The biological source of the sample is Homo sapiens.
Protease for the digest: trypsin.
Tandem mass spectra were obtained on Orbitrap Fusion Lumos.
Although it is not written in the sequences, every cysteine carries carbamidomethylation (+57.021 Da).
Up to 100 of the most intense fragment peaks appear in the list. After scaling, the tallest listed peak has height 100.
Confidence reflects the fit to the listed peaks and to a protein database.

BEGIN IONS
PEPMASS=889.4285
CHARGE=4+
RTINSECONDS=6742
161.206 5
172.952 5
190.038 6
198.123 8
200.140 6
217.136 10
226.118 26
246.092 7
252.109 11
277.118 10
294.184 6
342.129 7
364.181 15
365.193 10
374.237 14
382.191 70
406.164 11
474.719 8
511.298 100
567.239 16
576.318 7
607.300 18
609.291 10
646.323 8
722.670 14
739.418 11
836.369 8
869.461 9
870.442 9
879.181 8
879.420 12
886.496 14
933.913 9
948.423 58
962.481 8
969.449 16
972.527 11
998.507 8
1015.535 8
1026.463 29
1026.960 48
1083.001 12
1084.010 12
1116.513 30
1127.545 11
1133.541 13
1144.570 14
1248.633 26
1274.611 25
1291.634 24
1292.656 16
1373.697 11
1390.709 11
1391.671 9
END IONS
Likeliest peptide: LMHPQPEDPAKESYQDANLVFEEFAR[+0.9840]HNLK (fairly high)
Mods: citrullination on R26 | Error: -2.5 ppm | Intensity explained: 78% | Backbone bonds with an ion: 15 of 29 | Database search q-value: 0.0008
Ion assignments:
511.298: y4
382.191: b3
948.423: b8
1026.960: b18 2+ M+1
1116.513: b10
1026.463: b18 2+
226.118: int PQ
1274.611: y10-NH3
1291.634: y10
607.300: b5
567.239: int PQPED
969.449: b17 2+
364.181: b3-H2O
374.237: y3
1144.570: y9
886.496: y7
1083.001: b19 2+
1127.545: y9-NH3
252.109: int HN
406.164: int FEE
1390.709: y11
1373.697: y11-NH3
739.418: y6
365.193: int HNL
277.118: int FE
217.136: a2
933.913: b16 2+
869.461: y7-NH3
1015.535: y8
998.507: y8-NH3
646.323: y10 2+
474.719: b8 2+
198.123: int PQ-CO
342.129: int PED
200.140: int AK